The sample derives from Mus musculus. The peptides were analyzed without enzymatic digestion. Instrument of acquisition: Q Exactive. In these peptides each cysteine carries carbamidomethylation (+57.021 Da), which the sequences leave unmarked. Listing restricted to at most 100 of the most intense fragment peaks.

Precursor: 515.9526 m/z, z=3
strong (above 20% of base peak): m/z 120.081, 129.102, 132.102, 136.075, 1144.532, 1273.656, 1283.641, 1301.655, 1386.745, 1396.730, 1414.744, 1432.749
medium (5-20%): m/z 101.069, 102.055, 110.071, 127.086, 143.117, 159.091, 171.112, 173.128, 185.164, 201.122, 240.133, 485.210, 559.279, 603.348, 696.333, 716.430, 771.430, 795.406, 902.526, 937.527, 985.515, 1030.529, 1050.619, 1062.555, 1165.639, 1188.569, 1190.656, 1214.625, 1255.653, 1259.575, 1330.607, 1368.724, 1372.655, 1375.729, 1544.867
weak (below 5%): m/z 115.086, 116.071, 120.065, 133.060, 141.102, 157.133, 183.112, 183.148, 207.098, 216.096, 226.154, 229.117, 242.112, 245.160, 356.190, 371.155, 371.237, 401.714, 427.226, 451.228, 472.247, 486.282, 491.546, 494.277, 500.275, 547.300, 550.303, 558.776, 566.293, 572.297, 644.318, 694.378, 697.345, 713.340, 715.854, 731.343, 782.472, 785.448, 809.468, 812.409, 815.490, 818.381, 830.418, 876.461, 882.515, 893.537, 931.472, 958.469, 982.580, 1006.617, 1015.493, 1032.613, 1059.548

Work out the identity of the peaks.
  132.102 y1 +L
  603.348 y5
  716.430 y6 +I
  815.490 y7 +V
  902.526 y8 +S
  1062.555 y9 +C
  1190.656 y10 +K
  1375.729 y12 +GQ
  1432.749 y13 +G
  171.112 b2 +LG
  356.190 b4 +GQ
  644.318 b6 +KC
  731.343 b7 +S
  830.418 b8 +V
  472.247 b9^2+ +I
  550.303 b10^2+ +R
  1214.625 b11 +D
  1301.655 b12 +S
  1414.744 b13 +L
  713.340 b7-H2O
  812.409 b8-H2O
  1283.641 b12-H2O
  1396.730 b13-H2O
  143.117 a2
  1273.656 a12
  1386.745 a13
  173.128 int(SL-CO)
  183.112 int(SL-H2O)
  201.122 int(SL)

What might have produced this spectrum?
LGGQKCSVIRDSLL (0.99)

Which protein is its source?
Profilin-1 (Pfn1, P62962), residues 66 to 79.